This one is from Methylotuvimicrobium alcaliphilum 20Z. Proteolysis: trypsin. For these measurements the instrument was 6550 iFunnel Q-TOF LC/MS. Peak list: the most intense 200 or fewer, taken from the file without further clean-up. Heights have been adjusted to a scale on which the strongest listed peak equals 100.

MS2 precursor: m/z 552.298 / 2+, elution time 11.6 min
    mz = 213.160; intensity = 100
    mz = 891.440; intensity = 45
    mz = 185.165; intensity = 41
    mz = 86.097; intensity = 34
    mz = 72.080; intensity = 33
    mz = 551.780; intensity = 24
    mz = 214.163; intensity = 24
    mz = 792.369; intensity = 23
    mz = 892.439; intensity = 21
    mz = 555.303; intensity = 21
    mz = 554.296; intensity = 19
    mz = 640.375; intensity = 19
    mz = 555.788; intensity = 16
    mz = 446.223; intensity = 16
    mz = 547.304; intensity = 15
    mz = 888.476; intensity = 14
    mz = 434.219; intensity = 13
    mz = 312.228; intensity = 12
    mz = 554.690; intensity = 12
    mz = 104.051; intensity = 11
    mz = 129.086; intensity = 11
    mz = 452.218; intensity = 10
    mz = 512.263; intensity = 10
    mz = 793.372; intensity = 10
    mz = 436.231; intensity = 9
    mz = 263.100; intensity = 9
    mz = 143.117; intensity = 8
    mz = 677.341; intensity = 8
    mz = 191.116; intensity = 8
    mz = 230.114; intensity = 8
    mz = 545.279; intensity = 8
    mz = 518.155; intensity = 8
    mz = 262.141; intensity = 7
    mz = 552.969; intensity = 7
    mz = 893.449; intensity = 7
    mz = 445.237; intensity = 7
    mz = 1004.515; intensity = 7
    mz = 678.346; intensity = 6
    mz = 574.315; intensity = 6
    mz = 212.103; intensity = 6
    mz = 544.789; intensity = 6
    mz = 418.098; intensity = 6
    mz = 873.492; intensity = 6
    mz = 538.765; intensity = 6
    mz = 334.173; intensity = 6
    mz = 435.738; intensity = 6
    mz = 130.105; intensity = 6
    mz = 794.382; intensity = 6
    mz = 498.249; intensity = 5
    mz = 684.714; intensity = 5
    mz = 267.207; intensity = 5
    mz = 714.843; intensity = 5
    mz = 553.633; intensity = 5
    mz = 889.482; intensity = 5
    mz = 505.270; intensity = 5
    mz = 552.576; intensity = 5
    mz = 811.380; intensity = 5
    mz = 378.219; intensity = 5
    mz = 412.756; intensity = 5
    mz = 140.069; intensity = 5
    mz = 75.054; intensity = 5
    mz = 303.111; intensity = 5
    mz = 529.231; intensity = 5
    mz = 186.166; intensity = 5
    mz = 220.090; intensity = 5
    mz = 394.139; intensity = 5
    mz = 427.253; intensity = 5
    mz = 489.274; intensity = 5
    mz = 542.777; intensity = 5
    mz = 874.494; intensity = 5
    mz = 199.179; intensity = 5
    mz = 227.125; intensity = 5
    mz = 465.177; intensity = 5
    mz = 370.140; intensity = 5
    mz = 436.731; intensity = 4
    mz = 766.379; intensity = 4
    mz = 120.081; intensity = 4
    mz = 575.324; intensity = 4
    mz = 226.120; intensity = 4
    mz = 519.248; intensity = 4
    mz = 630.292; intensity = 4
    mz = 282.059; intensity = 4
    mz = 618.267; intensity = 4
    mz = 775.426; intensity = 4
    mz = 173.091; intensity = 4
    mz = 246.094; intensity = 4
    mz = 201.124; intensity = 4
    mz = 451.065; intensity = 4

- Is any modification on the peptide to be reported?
  None to report.

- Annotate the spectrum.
  72.08 Imm-V, 86.10 Imm-L/I, 185.17 a(2), 186.17 a(2) M+1, 213.16 b(2), 214.16 b(2) M+1, 262.14 y(2), 312.23 b(3), 427.25 b(4), 446.22 y(8)++, 489.27 y(4), 677.34 y(6), 678.35 y(6) M+1, 792.37 y(7), 793.37 y(7) M+1, 794.38 y(7) M+2, 891.44 y(8), 892.44 y(8) M+1, 893.45 y(8) M+2, 1004.52 y(9)

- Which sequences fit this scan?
  - VLVDSTNLDK	99%

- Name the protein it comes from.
  Lon protease (lon, G4T2I4), residues 569 to 578.

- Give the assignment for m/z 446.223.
  Peak m/z 446.223 -> y(8)++: the last 8 residues (VDSTNLDK), charge 2+.

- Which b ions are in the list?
  b2, b3 and b4.